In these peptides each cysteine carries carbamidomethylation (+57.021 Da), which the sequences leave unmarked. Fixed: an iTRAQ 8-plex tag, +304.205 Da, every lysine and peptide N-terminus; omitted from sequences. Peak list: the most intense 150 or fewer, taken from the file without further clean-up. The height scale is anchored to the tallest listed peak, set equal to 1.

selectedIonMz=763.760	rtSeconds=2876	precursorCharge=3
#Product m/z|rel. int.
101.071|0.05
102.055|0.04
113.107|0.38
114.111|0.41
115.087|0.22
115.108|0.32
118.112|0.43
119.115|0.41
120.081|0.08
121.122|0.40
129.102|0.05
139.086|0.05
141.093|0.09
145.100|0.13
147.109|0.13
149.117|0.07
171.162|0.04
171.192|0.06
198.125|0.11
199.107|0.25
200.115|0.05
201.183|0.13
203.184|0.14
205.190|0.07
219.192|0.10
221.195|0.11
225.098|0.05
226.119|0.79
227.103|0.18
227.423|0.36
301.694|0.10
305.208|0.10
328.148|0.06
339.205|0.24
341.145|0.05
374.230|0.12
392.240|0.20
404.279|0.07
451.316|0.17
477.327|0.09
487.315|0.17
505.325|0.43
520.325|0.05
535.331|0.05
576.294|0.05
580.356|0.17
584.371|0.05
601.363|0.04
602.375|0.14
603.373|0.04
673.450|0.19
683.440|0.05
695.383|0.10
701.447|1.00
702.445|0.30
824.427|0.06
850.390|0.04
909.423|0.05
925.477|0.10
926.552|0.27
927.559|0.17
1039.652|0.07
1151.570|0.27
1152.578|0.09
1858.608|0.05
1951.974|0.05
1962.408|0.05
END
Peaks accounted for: 451.316 is y1 +K; 580.356 is y2 +E; 695.383 is y3 +D; 824.427 is y4 +E; 925.477 is y5 +T; 1151.570 is y7 +PE; 576.294 is y7++; 392.240 is b1 +S; 505.325 is b2 +L; 602.375 is b3 +P; 701.447 is b4 +V; 926.552 is b6 +PQ; 1039.652 is b7 +L; 487.315 is b2-H2O; 584.371 is b3-H2O; 683.440 is b4-H2O; 477.327 is a2; 673.450 is a4; 199.107 is int(PE-CO); 226.119 is int(PQ); 227.103 is int(PE); 328.148 is int(PET); 101.071 is immonium Q; 102.055 is immonium E; 113.107 is tag reporter; 114.111 is tag reporter; 115.108 is tag reporter; 118.112 is tag reporter; 119.115 is tag reporter; 121.122 is tag reporter; 603.373 is b3 isotope; 702.445 is b4 isotope; 927.559 is b6 isotope; 1152.578 is y7 isotope
Shortlist: {"SLPVPQLVPETEDEK": "secure"}
Calculated mass: 2288.2725 Da; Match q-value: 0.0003; Observed mass: 2288.258 Da

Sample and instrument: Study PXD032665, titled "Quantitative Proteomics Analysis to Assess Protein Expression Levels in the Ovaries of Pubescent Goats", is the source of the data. The material is from Capra hircus. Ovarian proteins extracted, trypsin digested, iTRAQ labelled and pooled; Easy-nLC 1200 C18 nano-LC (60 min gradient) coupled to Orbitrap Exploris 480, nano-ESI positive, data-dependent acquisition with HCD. Experimental condition: strain: Anhui white goat; material: ovary; itraq mix: prepubertal and pubertal ovaries. Enzymatic digestion was performed using trypsin.